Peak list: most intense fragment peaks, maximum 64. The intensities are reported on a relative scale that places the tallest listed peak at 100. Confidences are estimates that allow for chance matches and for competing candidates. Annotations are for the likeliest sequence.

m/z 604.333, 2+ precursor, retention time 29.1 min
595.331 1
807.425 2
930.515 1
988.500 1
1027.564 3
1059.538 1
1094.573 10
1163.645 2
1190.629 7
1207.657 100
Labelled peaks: 807.43: b6, 930.52: y8-NH3, 1027.56: y9-NH3, 988.50: b8-NH3, 1059.54: b9-NH3, 595.33: precursor-H2O^2+, 1207.66: precursor
ID: YPARYRPTAL
Confidence: weak, 60%
Precursor neutral mass: 1206.651 Da

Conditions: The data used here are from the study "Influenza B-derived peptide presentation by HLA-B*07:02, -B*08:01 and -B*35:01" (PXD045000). The sample was sourced from Homo sapiens. Conditions of this sample: strain: C1R.B*07:02; material: B-lymphoblastoid cells; genotype: transfected with HLA-B*07:02; treatment: uninfected; extract: HLA class I peptides immunopurified with W6/32 antibody; fraction: pool 5. The experiment did not involve protease digestion of the sample. The instrument used was Q Exactive.